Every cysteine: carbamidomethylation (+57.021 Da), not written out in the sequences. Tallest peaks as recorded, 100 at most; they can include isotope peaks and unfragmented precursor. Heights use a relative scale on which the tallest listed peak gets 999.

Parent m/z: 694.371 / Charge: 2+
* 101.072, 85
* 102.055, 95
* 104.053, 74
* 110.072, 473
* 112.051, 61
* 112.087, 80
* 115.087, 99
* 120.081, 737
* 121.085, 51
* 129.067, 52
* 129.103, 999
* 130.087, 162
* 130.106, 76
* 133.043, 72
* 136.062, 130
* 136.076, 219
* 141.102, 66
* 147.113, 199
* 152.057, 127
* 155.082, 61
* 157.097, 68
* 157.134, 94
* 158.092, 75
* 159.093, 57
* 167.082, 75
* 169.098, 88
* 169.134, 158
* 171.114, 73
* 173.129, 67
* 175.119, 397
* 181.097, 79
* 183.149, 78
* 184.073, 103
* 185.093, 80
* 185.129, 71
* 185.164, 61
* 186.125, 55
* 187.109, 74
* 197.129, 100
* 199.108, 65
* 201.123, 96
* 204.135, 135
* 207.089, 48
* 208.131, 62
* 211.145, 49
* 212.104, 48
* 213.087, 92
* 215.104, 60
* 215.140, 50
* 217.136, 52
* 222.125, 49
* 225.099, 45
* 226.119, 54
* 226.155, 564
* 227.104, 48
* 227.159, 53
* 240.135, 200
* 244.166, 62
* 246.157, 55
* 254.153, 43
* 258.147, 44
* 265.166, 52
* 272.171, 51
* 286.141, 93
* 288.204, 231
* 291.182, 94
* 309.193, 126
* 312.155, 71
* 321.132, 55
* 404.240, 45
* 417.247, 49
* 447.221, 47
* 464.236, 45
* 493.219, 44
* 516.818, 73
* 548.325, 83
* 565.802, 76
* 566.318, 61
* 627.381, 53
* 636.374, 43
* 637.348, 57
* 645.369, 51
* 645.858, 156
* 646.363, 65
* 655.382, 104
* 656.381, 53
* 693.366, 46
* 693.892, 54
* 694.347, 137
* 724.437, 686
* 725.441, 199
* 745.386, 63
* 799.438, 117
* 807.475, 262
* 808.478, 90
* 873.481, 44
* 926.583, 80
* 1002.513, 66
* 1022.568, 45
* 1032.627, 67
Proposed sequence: EKPKT(ph)PPLELR
Assignment confidence: 99%
Theoretical neutral mass: 1386.7272 Da
Explained intensity: 24%
Bonds covered: 6 of 10
Protein match: FHA domain-containing protein (NCU11138, A7UWD4)
Taxon: Neurospora crassa
Precursor neutral mass: 1386.727 Da
Matched peaks:
a1: 102.055
imm(R-NH3): 112.087
y1-NH3: 158.092
y1: 175.119
b2-H2O: 240.135
b2: 258.147
y2: 288.204
y7-H3PO4 2+: 404.240
y3: 417.247
y9-H3PO4 2+: 516.818
y9 2+: 565.802
y5: 627.381
y6: 724.437
y6 13C: 725.441
y7-H3PO4: 807.475
y7-H3PO4 13C: 808.478
y9-H3PO4: 1032.627

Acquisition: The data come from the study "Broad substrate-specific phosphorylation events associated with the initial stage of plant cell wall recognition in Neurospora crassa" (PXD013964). Source organism: Neurospora crassa. Cleavage enzyme: trypsin. The data come from Q Exactive.